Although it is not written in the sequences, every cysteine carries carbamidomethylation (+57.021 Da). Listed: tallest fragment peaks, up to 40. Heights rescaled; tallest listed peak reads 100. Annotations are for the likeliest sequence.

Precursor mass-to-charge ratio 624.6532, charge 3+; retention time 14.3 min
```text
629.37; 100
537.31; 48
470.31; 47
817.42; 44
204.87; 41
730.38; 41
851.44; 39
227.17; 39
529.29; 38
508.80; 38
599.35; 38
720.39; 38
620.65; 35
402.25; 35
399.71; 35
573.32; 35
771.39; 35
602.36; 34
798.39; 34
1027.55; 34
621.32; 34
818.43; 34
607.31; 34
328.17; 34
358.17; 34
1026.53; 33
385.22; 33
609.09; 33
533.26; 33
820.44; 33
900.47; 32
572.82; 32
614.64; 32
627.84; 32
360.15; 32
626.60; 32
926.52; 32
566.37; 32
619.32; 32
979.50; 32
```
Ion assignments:
470.31,y4+
599.35,y5+ +E
730.38,y6+ +M
817.42,y7+ +S
621.32,y11-NH3++
851.44,b10-H2O+
What it could be:
1. GVQGASNLAAWSMEPVVR [uncertain, 60%]

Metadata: This sample is of Mus musculus origin. Sample conditions: strain: 3T3-L1; material: differentiated adipocytes; extract: lipid droplet fraction, delipidated, trypsin digest. Protease for the digest: trypsin. MS instrument: 6545XT Q-TOF LC/MS.